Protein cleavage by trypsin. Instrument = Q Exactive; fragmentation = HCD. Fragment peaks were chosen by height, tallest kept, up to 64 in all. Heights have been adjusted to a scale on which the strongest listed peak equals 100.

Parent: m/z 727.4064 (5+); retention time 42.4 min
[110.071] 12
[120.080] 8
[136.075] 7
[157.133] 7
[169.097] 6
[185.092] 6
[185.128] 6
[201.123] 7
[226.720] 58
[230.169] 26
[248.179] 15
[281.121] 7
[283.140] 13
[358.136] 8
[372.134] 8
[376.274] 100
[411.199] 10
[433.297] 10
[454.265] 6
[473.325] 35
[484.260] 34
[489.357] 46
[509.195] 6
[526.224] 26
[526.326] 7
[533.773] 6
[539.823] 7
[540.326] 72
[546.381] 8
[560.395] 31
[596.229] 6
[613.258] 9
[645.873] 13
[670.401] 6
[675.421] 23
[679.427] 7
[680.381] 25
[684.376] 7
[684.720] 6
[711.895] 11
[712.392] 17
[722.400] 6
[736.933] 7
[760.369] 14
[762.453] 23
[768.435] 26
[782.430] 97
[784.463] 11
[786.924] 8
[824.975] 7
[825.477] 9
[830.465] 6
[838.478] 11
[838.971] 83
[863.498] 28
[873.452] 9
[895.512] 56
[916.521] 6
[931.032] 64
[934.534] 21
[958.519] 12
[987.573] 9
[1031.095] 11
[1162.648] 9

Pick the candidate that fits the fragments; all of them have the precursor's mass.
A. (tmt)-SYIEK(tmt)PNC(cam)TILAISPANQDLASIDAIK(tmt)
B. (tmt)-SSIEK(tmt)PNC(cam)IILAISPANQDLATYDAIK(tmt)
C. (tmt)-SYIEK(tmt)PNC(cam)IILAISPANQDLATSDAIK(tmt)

Answer: C, (tmt)-SYIEK(tmt)PNC(cam)IILAISPANQDLATSDAIK(tmt). Number of matched b and y ions: 7 for A, 5 for B and 17 for C.

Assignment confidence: 99%
Assignments:
mz,ion
376.274,y1
782.430,b9 2+
838.971,b10 2+
540.326,b5 2+
931.032,b12 2+
895.512,b11 2+
489.357,y2
560.395,y3
863.498,y6
526.224,internal PANQD
230.169,cleaved tag
762.453,y5
675.421,y4
934.534,y7
645.873,b7 2+
283.140,internal PAN
1031.095,b14 2+
411.199,internal PANQ
987.573,b13 2+
1162.648,y9
372.134,internal PNC(cam)
786.924,y13 2+
358.136,internal NQD
136.075,Imm-Y
157.133,internal LA-CO
201.123,internal IS
185.128,internal LA
916.521,y7-H2O
185.092,internal SP
169.097,internal PA